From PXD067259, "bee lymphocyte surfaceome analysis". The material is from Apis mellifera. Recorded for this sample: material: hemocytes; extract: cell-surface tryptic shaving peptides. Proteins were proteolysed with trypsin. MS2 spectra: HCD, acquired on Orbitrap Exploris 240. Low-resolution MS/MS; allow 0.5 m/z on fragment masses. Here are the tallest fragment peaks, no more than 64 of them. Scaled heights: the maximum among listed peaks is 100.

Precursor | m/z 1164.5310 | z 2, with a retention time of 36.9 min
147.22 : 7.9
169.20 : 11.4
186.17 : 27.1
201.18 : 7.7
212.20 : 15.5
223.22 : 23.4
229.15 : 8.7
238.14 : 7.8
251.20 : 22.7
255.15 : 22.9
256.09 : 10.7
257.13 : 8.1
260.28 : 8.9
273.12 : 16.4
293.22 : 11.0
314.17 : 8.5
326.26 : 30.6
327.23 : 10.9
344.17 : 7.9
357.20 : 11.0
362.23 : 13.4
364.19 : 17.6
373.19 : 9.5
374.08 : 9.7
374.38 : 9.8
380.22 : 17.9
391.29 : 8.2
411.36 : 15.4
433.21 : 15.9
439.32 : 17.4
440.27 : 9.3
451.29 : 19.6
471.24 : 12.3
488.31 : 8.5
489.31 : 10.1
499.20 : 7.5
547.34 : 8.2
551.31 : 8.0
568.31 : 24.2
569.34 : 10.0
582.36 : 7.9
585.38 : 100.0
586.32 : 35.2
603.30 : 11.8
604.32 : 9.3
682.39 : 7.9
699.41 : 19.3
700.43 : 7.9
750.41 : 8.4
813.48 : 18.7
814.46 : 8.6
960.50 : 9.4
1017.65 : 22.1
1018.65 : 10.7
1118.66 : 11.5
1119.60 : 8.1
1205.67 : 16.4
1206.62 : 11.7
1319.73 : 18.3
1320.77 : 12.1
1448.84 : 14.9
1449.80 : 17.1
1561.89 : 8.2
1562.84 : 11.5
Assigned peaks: 147.22 y1; 260.28 y2; 374.38 y3; 488.31 y4; 585.38 y5; 699.41 y6; 813.48 y7; 960.50 y8; 1017.65 y9; 1118.66 y10; 1205.67 y11; 603.30 y11(2+); 1319.73 y12; 1448.84 y13; 1561.89 y14; 186.17 b2; 273.12 b3; 357.20 y3-NH3; 471.24 y4-NH3; 568.31 y5-NH3; 682.39 y6-NH3; 169.20 b2-NH3; 255.15 b3-H2O; 547.34 b5-H2O; 750.41 b7-NH3; 569.34 y5-NH3 isotope; 586.32 y5 isotope; 700.43 y6 isotope; 814.46 y7 isotope; 1018.65 y9 isotope; 1119.60 y10 isotope; 1206.62 y11 isotope; 1320.77 y12 isotope
Leading candidate: GQSYEAMLENSTGFNNPNNIK (near certain)
Elemental formula: C98H150N28O36S | Explained intensity: 58% | Bond coverage: 16 of 20 | Residues whose order the peaks leave open: G1-Q2, Y4-M7